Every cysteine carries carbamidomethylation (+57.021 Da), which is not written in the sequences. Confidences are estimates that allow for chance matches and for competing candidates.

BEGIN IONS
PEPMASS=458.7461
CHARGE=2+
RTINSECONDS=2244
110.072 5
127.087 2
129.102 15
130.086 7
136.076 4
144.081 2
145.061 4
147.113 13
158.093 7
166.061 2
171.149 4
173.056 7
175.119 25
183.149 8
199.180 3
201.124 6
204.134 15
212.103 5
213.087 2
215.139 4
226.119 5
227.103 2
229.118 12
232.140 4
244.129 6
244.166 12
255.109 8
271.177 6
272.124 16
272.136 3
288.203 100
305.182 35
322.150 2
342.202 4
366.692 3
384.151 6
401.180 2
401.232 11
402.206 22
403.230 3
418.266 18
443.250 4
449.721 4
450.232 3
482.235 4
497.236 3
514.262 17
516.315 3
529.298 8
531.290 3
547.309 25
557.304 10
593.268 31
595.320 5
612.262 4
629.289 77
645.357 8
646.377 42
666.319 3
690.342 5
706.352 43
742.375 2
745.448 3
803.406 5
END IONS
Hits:
1. DRELDLR, very likely, 90%
Mods: none
Molecular formula: C37H65N13O14
Mass error: +0.3 ppm
Observed mass: 915.478 Da
Assigned peaks: y2 = 288.203, b5 = 629.289, y1 = 175.119, b4 = 514.262, y6++ = 401.232, b2-NH3 = 255.109, y5 = 645.357, y1-NH3 = 158.093, y2-NH3 = 271.177, b3-NH3 = 384.151, b5-NH3 = 612.262, int. LDL = 342.202, y3 = 403.230, y4 = 516.315, b4-NH3 = 497.236, b2 = 272.136, precursor-NH3++ = 450.232, b3 = 401.180, b6 = 742.375

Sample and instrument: The sample was taken from Homo sapiens. The sample: clinical group: histologically normal; time: adult; material: pancreas; extract: SDS-PAGE gel protein fractionation; method: gel fractionation, LTQ Orbitrap Elite; fraction: 19. MS/MS fragmentation: HCD.